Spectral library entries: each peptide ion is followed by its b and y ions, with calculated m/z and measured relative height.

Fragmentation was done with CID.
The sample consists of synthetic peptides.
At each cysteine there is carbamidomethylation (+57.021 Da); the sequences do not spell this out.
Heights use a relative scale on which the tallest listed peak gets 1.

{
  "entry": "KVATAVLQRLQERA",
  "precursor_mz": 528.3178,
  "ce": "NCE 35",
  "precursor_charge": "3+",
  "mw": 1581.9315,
  "ms2": [[228.171, 0.01, "b2"], [236.150, 0.01, "b5 2+"], [246.156, 0.01, "y2"], [252.132, 0.01, "y4 2+"], [285.684, 0.01, "b6 2+"], [299.208, 0.01, "b3"], [308.674, 0.01, "y5 2+"], [342.226, 0.01, "b7 2+"], [375.199, 0.01, "y3"], [386.725, 0.01, "y6 2+"], [400.255, 0.01, "b4"], [450.754, 0.01, "y7 2+"], [471.293, 0.01, "b5"], [484.306, 0.01, "b9 2+"], [503.257, 0.01, "y4"], [507.296, 0.03, "y8 2+"], [540.848, 0.01, "b10 2+"], [556.830, 0.03, "y9 2+"], [570.361, 0.01, "b6"], [592.349, 0.04, "y10 2+"], [604.877, 0.01, "b11 2+"], [616.341, 0.01, "y5"], [642.873, 0.10, "y11 2+"], [669.399, 0.02, "b12 2+"], [683.445, 0.01, "b7"], [727.926, 1.00, "y13 2+"], [747.449, 0.01, "b13 2+"], [772.442, 0.01, "y6"], [811.504, 0.01, "b8"], [900.501, 0.01, "y7"], [967.605, 0.01, "b9"], [1013.585, 0.01, "y8"], [1080.689, 0.01, "b10"], [1112.653, 0.01, "y9"]]
}

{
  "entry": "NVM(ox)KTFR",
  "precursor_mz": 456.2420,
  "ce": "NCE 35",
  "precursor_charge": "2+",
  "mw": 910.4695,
  "ms2": [[175.119, 0.13, "y1"], [214.119, 0.21, "b2"], [245.128, 0.01, "b4 2+"], [276.169, 0.06, "y4 2+"], [295.652, 0.01, "b5 2+"], [322.187, 0.10, "y2"], [349.686, 0.39, "y5 2+"], [361.154, 0.12, "b3"], [369.186, 0.04, "b6 2+"], [399.221, 0.36, "y6 2+"], [423.235, 1.00, "y3"], [489.249, 0.04, "b4"], [551.330, 0.26, "y4"], [590.297, 0.04, "b5"], [698.365, 0.55, "y5"], [737.365, 0.03, "b6"], [797.434, 0.03, "y6"]]
}

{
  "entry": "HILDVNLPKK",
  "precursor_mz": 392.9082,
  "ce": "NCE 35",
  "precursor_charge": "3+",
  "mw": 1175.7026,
  "ms2": [[126.079, 0.01, "b2 2+"], [138.108, 0.01, "y2 2+"], [147.113, 0.09, "y1"], [186.634, 0.03, "y3 2+"], [240.134, 0.01, "b4 2+"], [243.176, 0.06, "y4 2+"], [251.150, 0.22, "b2"], [275.208, 0.03, "y2"], [289.668, 0.07, "b5 2+"], [300.197, 0.11, "y5 2+"], [346.690, 0.07, "b6 2+"], [349.732, 0.94, "y6 2+"], [364.234, 0.04, "b3"], [372.261, 1.00, "y3"], [403.232, 0.04, "b7 2+"], [407.245, 0.02, "y7 2+"], [451.758, 0.02, "b8 2+"], [463.787, 0.40, "y8 2+"], [479.261, 0.85, "b4"], [485.345, 0.28, "y4"], [520.329, 0.13, "y9 2+"], [578.330, 0.23, "b5"], [599.388, 0.20, "y5"], [692.373, 0.46, "b6"], [698.456, 0.03, "y6"], [805.457, 0.05, "b7"], [813.483, 0.03, "y7"], [902.509, 0.01, "b8"], [926.567, 0.01, "y8"]]
}

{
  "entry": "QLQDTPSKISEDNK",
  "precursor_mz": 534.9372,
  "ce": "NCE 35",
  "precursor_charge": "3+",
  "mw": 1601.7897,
  "ms2": [[147.113, 0.01, "y1"], [242.150, 0.04, "b2"], [253.116, 0.01, "y4 2+"], [261.156, 0.32, "y2"], [296.632, 0.04, "y5 2+"], [353.174, 0.23, "y6 2+"], [370.208, 0.02, "b3"], [376.183, 0.05, "y3"], [417.222, 0.03, "y7 2+"], [449.735, 0.02, "b8 2+"], [460.738, 0.02, "y8 2+"], [485.235, 0.04, "b4"], [505.225, 0.14, "y4"], [506.277, 0.06, "b9 2+"], [509.264, 0.78, "y9 2+"], [549.793, 0.02, "b10 2+"], [559.788, 1.00, "y10 2+"], [586.283, 0.01, "b5"], [592.257, 0.35, "y5"], [614.314, 0.02, "b11 2+"], [617.302, 0.81, "y11 2+"], [671.828, 0.16, "b12 2+"], [681.331, 0.48, "y12 2+"], [683.336, 0.01, "b6"], [705.341, 0.08, "y6"], [728.849, 0.05, "b13 2+"], [737.873, 0.05, "y13 2+"], [770.368, 0.01, "b7"], [898.463, 0.01, "b8"], [920.468, 0.01, "y8"], [1011.547, 0.01, "b9"], [1017.521, 0.01, "y9"], [1118.569, 0.01, "y10"]]
}

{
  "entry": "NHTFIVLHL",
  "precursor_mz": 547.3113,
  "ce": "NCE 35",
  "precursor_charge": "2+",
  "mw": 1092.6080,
  "ms2": [[241.160, 0.01, "y4 2+"], [252.109, 0.39, "b2"], [269.161, 0.23, "y2"], [307.158, 0.01, "b5 2+"], [353.157, 0.09, "b3"], [356.692, 0.01, "b6 2+"], [371.237, 0.01, "y6 2+"], [382.245, 0.11, "y3"], [413.235, 0.02, "b7 2+"], [421.760, 0.01, "y7 2+"], [481.313, 1.00, "y4"], [481.764, 1.00, "b8 2+"], [490.290, 0.30, "y8 2+"], [500.225, 0.05, "b4"], [594.397, 0.10, "y5"], [613.309, 0.08, "b5"], [712.378, 0.15, "b6"], [741.466, 0.30, "y6"], [825.462, 0.37, "b7"], [842.513, 0.56, "y7"], [962.521, 0.01, "b8"], [979.572, 0.01, "y8"]]
}

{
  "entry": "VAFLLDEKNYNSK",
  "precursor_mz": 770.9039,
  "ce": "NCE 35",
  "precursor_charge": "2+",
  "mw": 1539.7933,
  "ms2": [[234.145, 0.04, "y2"], [318.181, 0.27, "b3"], [348.188, 0.08, "y3"], [377.198, 0.01, "y6 2+"], [431.265, 0.16, "b4"], [441.719, 0.02, "y7 2+"], [499.233, 0.08, "y8 2+"], [511.251, 0.12, "y4"], [515.782, 0.01, "b9 2+"], [544.349, 0.11, "b5"], [555.775, 0.10, "y9 2+"], [597.314, 0.01, "b10 2+"], [612.317, 0.21, "y10 2+"], [625.294, 0.39, "y5"], [654.335, 0.01, "b11 2+"], [659.376, 0.14, "b6"], [685.851, 0.87, "y11 2+"], [697.851, 0.02, "b12 2+"], [721.370, 0.24, "y12 2+"], [753.389, 0.51, "y6"], [788.419, 0.08, "b7"], [882.432, 0.59, "y7"], [916.514, 0.05, "b8"], [997.458, 1.00, "y8"], [1030.557, 0.10, "b9"], [1110.543, 0.76, "y9"], [1193.620, 0.11, "b10"], [1223.627, 0.18, "y10"], [1307.663, 0.14, "b11"], [1370.695, 0.06, "y11"], [1394.695, 0.06, "b12"], [1441.732, 0.01, "y12"]]
}

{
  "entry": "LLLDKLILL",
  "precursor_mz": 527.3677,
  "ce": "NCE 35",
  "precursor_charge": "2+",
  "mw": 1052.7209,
  "ms2": [[227.175, 0.38, "b2"], [245.186, 0.30, "y2"], [292.194, 0.01, "b5 2+"], [300.228, 0.04, "y5 2+"], [340.259, 0.07, "b3"], [358.270, 0.05, "y3"], [405.278, 0.11, "b7 2+"], [414.284, 0.60, "y7 2+"], [455.286, 0.11, "b4"], [461.820, 0.98, "b8 2+"], [470.826, 0.54, "y8 2+"], [471.354, 0.21, "y4"], [583.381, 0.04, "b5"], [599.449, 0.04, "y5"], [696.465, 0.12, "b6"], [714.476, 0.16, "y6"], [809.549, 0.63, "b7"], [827.560, 1.00, "y7"], [922.634, 0.55, "b8"], [940.644, 0.04, "y8"]]
}

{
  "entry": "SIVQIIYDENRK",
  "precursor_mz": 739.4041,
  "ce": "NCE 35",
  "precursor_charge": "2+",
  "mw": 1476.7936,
  "ms2": [[300.192, 0.09, "b3"], [303.214, 0.01, "y2"], [412.698, 0.01, "y6 2+"], [417.257, 0.14, "y3"], [428.250, 0.11, "b4"], [469.241, 0.01, "y7 2+"], [525.783, 0.04, "y8 2+"], [541.334, 0.21, "b5"], [546.299, 0.42, "y4"], [589.812, 0.19, "y9 2+"], [639.346, 0.53, "y10 2+"], [654.419, 0.11, "b6"], [661.326, 0.24, "y5"], [666.351, 0.02, "b11 2+"], [695.888, 0.08, "y11 2+"], [817.482, 0.04, "b7"], [824.390, 0.72, "y6"], [932.509, 0.06, "b8"], [937.474, 1.00, "y7"], [1050.558, 0.49, "y8"], [1061.551, 0.02, "b9"], [1175.594, 0.01, "b10"], [1178.616, 0.20, "y9"], [1277.685, 0.06, "y10"], [1331.695, 0.07, "b11"]]
}

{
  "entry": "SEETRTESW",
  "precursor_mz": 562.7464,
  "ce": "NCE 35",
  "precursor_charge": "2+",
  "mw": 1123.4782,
  "ms2": [[205.097, 0.37, "y1"], [217.082, 0.34, "b2"], [292.129, 0.69, "y2"], [302.140, 0.01, "b5 2+"], [346.124, 0.09, "b3"], [352.664, 0.01, "b6 2+"], [390.188, 0.01, "y6 2+"], [417.185, 0.01, "b7 2+"], [421.172, 0.04, "y3"], [447.172, 0.07, "b4"], [454.709, 0.06, "y7 2+"], [460.701, 0.08, "b8 2+"], [519.230, 0.02, "y8 2+"], [522.219, 0.19, "y4"], [603.273, 0.34, "b5"], [678.321, 0.19, "y5"], [704.321, 0.14, "b6"], [779.368, 0.34, "y6"], [833.364, 1.00, "b7"], [908.411, 0.76, "y7"], [920.396, 0.94, "b8"], [1037.453, 0.01, "y8"]]
}

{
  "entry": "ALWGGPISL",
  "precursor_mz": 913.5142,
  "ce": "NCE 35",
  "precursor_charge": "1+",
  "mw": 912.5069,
  "ms2": [[332.218, 0.01, "y3"], [371.208, 0.01, "b3"], [428.229, 0.06, "b4"], [429.271, 0.40, "y4"], [485.251, 0.10, "b5"], [486.292, 0.22, "y5"], [543.314, 0.31, "y6"], [582.303, 0.11, "b6"], [695.388, 1.00, "b7"], [729.393, 0.99, "y7"], [782.420, 0.90, "b8"], [842.477, 0.02, "y8"]]
}